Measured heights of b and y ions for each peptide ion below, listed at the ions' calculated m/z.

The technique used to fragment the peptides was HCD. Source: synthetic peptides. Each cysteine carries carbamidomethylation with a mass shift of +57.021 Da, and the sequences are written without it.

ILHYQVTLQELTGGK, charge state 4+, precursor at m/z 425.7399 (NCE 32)
147.113|43 "y1"
181.605|6 "y4++"
204.134|36 "y2"
227.175|8 "b2"
261.156|70 "y3"
328.182|22 "b5++"
362.203|58 "y4"
364.234|89 "b3"
377.716|7 "b6++"
428.240|25 "b7++"
587.327|31 "y11++"
604.330|15 "y6"
613.332|7 "b10++"
655.356|100 "b5"
737.388|6 "y13++"
754.425|42 "b6"
855.472|48 "b7"
968.556|8 "b8"

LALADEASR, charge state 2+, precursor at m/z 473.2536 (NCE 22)
175.119|4 "y1"
185.128|100 "b2"
262.151|6 "y2"
298.213|33 "b3"
333.188|7 "y3"
369.250|12 "b4"
381.193|69 "y7++"
416.712|8 "y8++"
462.231|15 "y4"
577.258|49 "y5"
648.295|84 "y6"
761.379|89 "y7"
832.416|24 "y8"

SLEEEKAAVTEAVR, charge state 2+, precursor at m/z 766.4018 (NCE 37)
175.119|22 "y1"
201.123|46 "b2"
274.187|3 "y2"
330.166|19 "b3"
345.224|17 "y3"
459.209|9 "b4"
472.780|5 "y9++"
474.267|6 "y4"
537.301|2 "y10++"
575.315|22 "y5"
588.251|2 "b5"
601.822|1 "y11++"
666.344|3 "y12++"
674.383|23 "y6"
722.886|2 "y13++"
745.420|60 "y7"
787.383|7 "b7"
816.457|100 "y8"
858.420|3 "b8"
944.552|43 "y9"
957.489|1 "b9"
1058.536|1 "b10"
1073.595|28 "y10"
1202.638|20 "y11"
1331.680|14 "y12"

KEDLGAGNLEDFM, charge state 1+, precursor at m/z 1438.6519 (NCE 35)
150.058|6 "y1"
258.145|35 "b2"
297.127|20 "y2"
373.172|51 "b3"
486.256|34 "b4"
543.277|41 "b5"
614.314|100 "b6"
671.336|47 "b7"
785.379|69 "b8"
896.382|6 "y8"
898.463|55 "b9"
1027.505|25 "b10"
1142.532|41 "b11"

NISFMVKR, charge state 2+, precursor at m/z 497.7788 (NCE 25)
175.119|6 "y1"
228.134|25 "b2"
303.214|1 "y2"
315.166|2 "b3"
384.215|14 "y6++"
402.282|2 "y3"
440.757|9 "y7++"
533.323|10 "y4"
680.391|17 "y5"
767.423|100 "y6"

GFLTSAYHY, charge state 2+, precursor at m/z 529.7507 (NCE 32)
182.081|16 "y1"
205.097|63 "b2"
318.181|17 "b3"
319.140|96 "y2"
371.164|1 "y6++"
419.229|7 "b4"
427.706|1 "y7++"
482.203|24 "y3"
506.261|1 "b5"
553.241|16 "y4"
640.273|62 "y5"
741.320|100 "y6"
854.404|45 "y7"

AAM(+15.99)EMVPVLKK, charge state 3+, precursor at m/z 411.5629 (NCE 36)
143.081|16 "b2"
147.113|30 "y1"
275.208|73 "y2"
290.117|37 "b3"
292.710|27 "y5++"
388.292|67 "y3"
419.159|85 "b4"
487.360|35 "y4"
550.200|14 "b5"
584.413|100 "y5"
683.481|11 "y6"
814.522|3 "y7"

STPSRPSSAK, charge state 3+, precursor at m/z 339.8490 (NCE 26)
147.113|14 "y1"
189.087|18 "b2"
366.704|16 "y7++"
415.230|100 "y8++"
489.267|3 "y5"
732.400|9 "y7"

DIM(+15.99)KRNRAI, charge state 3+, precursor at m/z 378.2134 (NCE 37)
132.102|24 "y1"
203.139|11 "y2"
229.118|13 "b2"
315.196|25 "y5++"
359.240|19 "y3"
379.243|100 "y6++"
387.700|18 "b6++"
452.761|92 "y7++"
473.283|76 "y4"
509.303|10 "y8++"